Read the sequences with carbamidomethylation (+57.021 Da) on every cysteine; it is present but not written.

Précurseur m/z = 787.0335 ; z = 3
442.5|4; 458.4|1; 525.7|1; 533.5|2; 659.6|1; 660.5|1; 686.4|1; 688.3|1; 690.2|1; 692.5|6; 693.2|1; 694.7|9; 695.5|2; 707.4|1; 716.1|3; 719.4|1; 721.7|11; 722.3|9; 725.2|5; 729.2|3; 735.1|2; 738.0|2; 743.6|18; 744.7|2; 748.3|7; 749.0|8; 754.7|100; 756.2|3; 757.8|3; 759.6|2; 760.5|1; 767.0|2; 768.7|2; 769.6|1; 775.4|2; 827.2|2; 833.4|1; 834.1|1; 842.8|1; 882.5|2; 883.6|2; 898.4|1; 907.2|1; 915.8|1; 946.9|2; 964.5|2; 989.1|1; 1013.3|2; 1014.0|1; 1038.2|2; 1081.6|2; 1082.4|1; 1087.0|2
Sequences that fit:
- VSFDEES[+79.9663]PPKLS[+79.9663]PEAKPLTK	0.98
Mods: phosphorylation on S7 and phosphorylation on S12
Formula: C99H161N23O39P2
Theoretical neutral mass: 2358.0797 Da
Error: -0.4 ppm
Explained intensity: 66%
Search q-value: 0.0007
Peak identities: [(442.5, "y8(2+)"), (533.5, "y10-H3PO4(2+)"), (692.5, "y18-H3PO4(3+)"), (694.7, "y13-H3PO4(2+) or y12(2+)"), (721.7, "y19-H3PO4(3+)"), (725.2, "y18(3+)"), (743.6, "y13(2+)"), (754.7, "precursor-H3PO4(3+)"), (827.2, "y14(2+)"), (882.5, "y15-H2O(2+)"), (1038.2, "y18-H3PO4(2+)"), (1087.0, "y18(2+)")]

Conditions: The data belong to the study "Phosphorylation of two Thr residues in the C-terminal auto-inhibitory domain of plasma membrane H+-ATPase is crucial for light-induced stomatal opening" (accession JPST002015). Sample organism: Arabidopsis thaliana. Experimental condition: material: guard cell protoplasts; extract: phosphopeptides (HAMMOC enrichment). Enzyme: trypsin. Analysis was carried out on LTQ Orbitrap. The fragment scans are low resolution (about ±0.5 m/z).